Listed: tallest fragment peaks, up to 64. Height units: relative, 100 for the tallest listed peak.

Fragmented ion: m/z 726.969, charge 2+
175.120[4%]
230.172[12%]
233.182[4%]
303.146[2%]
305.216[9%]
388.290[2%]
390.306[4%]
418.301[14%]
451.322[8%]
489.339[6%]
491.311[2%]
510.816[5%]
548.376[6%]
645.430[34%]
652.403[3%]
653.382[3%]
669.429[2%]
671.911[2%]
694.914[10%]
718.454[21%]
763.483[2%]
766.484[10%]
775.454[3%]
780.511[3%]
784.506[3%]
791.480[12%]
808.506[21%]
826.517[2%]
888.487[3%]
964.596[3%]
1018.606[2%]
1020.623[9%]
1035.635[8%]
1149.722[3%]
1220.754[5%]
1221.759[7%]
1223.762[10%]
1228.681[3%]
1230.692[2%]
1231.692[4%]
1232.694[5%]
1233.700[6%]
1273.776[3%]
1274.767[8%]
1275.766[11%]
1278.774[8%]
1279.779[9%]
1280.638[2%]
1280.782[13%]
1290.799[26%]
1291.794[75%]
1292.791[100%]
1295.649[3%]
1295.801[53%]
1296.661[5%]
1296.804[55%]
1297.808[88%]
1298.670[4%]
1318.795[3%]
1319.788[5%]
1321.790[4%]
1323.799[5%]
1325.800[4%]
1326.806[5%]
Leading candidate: [TMTpro]-LAYRPPK[TMTpro], firm, 99%
Formula: C56[13C]14H115N13[15N]4O15
Share of listed intensity explained: 20%
Bond coverage: 6 of 6
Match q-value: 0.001
From protein: Cytochrome c1, heme protein, mitochondrial (Cyc1, Q9D0M3)
Taxon: Mus musculus
Precursor neutral mass: 1451.923 Da
Order not fixed by the main ion series: none
Interpreted peaks: 305.216 tag ion, 390.306 a(1), 418.301 b(1), 451.322 y(1), 489.339 b(2), 548.376 y(2), 645.430 y(3), 652.403 b(3), 718.454 parent-NH3^2, 780.511 a(4), 784.506 y(4)-NH3, 791.480 b(4)-NH3, 808.506 b(4), 964.596 y(5), 1018.606 y(6)-NH3, 1035.635 y(6)

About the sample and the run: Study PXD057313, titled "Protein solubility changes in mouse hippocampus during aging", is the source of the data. Organism of origin: Mus musculus. Sample conditions: run type: fraction series; material: hippocampus; fraction: 20. The digesting enzyme was trypsin. How were the spectra acquired? On Orbitrap Exploris 480, using HCD.